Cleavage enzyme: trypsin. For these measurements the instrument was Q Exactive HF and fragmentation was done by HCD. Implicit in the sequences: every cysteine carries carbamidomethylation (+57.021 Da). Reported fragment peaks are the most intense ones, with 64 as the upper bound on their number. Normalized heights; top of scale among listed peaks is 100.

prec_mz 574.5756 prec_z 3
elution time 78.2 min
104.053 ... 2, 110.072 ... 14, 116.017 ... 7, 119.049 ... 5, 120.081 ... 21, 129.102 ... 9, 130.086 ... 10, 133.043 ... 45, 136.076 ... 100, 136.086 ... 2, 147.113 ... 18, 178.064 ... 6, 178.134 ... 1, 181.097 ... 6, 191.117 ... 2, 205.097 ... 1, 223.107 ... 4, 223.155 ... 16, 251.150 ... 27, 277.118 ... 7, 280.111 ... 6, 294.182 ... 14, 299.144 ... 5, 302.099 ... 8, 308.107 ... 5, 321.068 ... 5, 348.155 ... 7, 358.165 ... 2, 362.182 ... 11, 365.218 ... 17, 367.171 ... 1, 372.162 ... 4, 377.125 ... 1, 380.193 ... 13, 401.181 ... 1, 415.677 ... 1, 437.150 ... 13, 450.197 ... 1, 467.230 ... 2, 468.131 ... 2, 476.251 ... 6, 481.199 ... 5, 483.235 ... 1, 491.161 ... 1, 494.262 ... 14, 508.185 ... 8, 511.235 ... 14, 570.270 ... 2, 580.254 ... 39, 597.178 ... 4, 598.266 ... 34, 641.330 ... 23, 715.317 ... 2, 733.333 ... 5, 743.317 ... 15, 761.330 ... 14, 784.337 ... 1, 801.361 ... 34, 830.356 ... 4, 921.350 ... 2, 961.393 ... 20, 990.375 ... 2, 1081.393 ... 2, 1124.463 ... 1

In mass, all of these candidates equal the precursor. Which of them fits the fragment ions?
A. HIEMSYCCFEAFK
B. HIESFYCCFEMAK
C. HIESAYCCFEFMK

Candidate A.

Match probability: 99%
Assigned peaks: 104.05: M immonium; 110.07: H immonium; 120.08: F immonium; 129.10: y1-H2O; 130.09: y1-NH3; 133.04: C(cam) immonium; 136.08: Y immonium; 147.11: y1; 223.16: a2; 251.15: b2; 277.12: internal FE; 280.11: internal CF-CO; 294.18: y2; 308.11: internal CF; 321.07: internal CC; 348.16: internal FEA; 362.18: b3-H2O; 365.22: y3; 372.16: b6-H2O 2+; 380.19: b3; 401.18: y6 2+; 437.15: internal CFE; 476.25: y4-H2O; 481.20: y7 2+; 494.26: y4; 508.19: internal CFEA; 511.24: b4; 570.27: a5; 580.25: b5-H2O; 597.18: internal CCFE; 598.27: b5; 641.33: y5; 733.33: a6; 743.32: b6-H2O; 761.33: b6; 784.34: y6-NH3; 801.36: y6; 961.39: y7; 1081.39: b8; 1124.46: y8